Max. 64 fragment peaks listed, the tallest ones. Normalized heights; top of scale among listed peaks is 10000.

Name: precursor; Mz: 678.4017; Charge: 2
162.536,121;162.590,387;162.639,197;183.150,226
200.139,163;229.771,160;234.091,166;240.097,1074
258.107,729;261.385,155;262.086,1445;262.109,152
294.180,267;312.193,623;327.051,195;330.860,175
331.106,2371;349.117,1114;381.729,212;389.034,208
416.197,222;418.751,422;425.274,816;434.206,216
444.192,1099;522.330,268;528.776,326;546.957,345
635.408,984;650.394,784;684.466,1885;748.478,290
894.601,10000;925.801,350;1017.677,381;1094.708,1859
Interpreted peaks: y6 at 684.466; y8 +PI at 894.601; y10 +SI at 1094.708; b2 +TC[Carbamidomethyl] at 262.086; b3 +S at 349.117; b3-H2O at 331.106; b4-H2O at 444.192; a2 at 234.091; int. IPT-H2O at 294.180; int. IPT at 312.193; int. IPTI at 425.274; int. PIPTI at 522.330; int. PIPTII at 635.408
Rank 1: TC[Carbamidomethyl]SIPIPTIIIK [probable]
Modified residues: carbamidomethylation on C2 | Elemental formula: C62H110N14O17S | Precursor mass error: -0.4 ppm | Explained intensity: 75% | Bonds covered: 4 of 11 | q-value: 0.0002 | Stretches of unproven order: T1-C2, P5-I6, P7-K12

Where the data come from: organism=Carassius carassius. Experimental condition: material: brain; extract: phosphopeptides (TiO2 enrichment). The peptides come from proteins digested with trypsin. Mass spectrometer used: Q Exactive.